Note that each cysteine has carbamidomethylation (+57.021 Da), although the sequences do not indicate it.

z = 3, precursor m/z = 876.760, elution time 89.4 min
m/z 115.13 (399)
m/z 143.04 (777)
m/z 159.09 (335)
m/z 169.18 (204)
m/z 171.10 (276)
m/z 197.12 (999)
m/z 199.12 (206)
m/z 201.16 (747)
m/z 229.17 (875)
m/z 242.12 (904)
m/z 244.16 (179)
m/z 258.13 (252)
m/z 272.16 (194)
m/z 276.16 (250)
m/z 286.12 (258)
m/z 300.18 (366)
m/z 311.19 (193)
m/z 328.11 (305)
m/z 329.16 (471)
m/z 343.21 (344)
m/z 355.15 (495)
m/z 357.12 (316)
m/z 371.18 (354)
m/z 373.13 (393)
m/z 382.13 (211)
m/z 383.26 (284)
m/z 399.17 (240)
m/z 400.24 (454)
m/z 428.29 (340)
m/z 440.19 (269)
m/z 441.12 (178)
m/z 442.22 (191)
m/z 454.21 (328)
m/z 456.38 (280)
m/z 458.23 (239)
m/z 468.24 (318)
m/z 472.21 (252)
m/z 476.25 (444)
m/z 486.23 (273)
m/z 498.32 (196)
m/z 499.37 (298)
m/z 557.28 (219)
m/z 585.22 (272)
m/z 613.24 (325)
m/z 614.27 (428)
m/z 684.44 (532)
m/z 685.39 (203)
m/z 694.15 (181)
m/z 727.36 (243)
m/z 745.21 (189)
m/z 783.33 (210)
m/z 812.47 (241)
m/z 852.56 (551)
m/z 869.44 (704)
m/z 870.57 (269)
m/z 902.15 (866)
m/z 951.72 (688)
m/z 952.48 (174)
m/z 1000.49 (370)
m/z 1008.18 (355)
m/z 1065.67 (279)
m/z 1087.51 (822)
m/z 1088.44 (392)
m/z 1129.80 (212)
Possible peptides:
- AAVEGADIVVTDTWISMGQAHAEEK: 0.99
Modified residues: none | Formula: C113H178N30O40S | Share of listed intensity explained: 52% | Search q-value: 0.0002 | Measured neutral mass: 2627.258 Da | Stretches of unproven order: T11-T13, W14-I15, A22-E23, E24-K25
Annotation:
242.12 → b3
902.15 → y16++
1087.51 → y10
143.04 → b2
869.44 → y8
951.72 → y17++
852.56 → y15++
684.44 → y6
476.25 → y4
614.27 → b7
115.13 → a2
1088.44 → y10 isotope
1000.49 → y9
1008.18 → y18++
371.18 → b4
428.29 → b5
159.09 → imm. W
613.24 → y5
499.37 → b6
1065.67 → y19++
870.57 → y8 isotope
258.13 → y2-H2O
276.16 → y2
727.36 → b8
812.47 → y7
458.23 → y4-H2O
1129.80 → y21++
685.39 → y6 isotope
694.15 → y12++

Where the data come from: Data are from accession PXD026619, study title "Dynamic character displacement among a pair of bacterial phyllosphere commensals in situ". Species listed for the study: Rhizobium sp. Leaf68 and Sphingomonas sp. Leaf257. Enzymatic digestion was performed using trypsin. Acquired on Orbitrap Fusion with HCD. Fragment tolerance: 0.5 m/z.